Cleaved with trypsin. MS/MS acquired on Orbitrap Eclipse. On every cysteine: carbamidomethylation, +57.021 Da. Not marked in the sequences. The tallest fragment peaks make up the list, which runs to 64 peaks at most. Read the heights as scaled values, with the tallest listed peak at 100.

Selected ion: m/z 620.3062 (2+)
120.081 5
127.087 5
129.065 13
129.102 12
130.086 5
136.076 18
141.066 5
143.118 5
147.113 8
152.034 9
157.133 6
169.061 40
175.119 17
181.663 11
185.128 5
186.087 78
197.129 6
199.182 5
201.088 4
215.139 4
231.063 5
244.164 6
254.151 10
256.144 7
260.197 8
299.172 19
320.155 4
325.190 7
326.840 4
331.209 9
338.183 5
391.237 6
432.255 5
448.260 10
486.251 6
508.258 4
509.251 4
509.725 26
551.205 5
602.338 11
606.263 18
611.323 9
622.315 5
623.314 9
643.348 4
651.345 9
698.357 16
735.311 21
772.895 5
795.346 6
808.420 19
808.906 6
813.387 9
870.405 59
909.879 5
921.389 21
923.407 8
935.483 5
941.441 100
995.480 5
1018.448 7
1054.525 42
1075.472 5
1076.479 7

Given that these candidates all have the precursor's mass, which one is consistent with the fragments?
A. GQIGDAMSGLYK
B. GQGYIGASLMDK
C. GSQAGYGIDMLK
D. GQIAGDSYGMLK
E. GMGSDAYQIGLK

D, GQIAGDSYGMLK. Counting the matched b and y ions gives 6 for A, 3 for B, 3 for C, 12 for D and 3 for E.

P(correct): 0.99
Peaks accounted for:
| m/z | ion |
|---|---|
| 147.113 | y1 |
| 260.197 | y2 |
| 391.237 | y3 |
| 448.260 | y4 |
| 611.323 | y5 |
| 698.357 | y6 |
| 813.387 | y7 |
| 870.405 | y8 |
| 941.441 | y9 |
| 1054.525 | y10 |
| 186.087 | b2 |
| 299.172 | b3 |
| 129.102 | y1-H2O |
| 130.086 | y1-NH3 |
| 169.061 | b2-NH3 |
| 1076.479 | b11-NH3 |
| 129.065 | int AG |
| 157.133 | int IA-CO |
| 185.128 | int IA |
| 136.076 | immonium Y |
Likely interfering peptide: YGPWECDGVR/2 at m/z 619.77, with y1 175.119, y3 331.209, y5 606.263, y6 735.311, y7 921.389, y8 1018.448